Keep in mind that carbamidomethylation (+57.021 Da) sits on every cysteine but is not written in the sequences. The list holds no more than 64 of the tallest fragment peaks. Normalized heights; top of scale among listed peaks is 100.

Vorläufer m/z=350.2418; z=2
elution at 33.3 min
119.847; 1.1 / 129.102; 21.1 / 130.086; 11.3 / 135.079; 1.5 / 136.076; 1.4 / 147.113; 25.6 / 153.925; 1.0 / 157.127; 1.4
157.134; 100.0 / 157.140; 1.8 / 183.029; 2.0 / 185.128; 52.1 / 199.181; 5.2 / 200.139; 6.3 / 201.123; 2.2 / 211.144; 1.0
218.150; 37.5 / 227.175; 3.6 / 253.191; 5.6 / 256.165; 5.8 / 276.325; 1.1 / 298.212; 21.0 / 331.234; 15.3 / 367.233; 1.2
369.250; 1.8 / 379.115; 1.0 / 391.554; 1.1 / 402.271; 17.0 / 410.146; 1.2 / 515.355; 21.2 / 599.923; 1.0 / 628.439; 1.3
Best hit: ALLALAK
P(correct): 0.99
Modifications: none | Calculated monoisotopic mass: 698.4691 Da | Error: -0.0 ppm | Cleavages seen: 6 of 6 | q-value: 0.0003 | Neutral mass: 698.469 Da | Order not shown by the fragments: none
What each peak is:
y1-18 129.102
y1-17 130.086
y1 147.113
a2 157.134
b2 185.128
int(LL-28) 199.181
y2-18 200.139
y2-17 201.123
y2 218.150
int(LL) 227.175
int(ALA) 256.165
b3 298.212
y3 331.234
b4 369.250
y4 402.271
y5 515.355
y6 628.439

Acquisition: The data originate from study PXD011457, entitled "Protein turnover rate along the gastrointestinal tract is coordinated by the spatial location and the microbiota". organism=Mus musculus. Experimental condition: treatment: germ-free. Protease: trypsin. These are HCD spectra.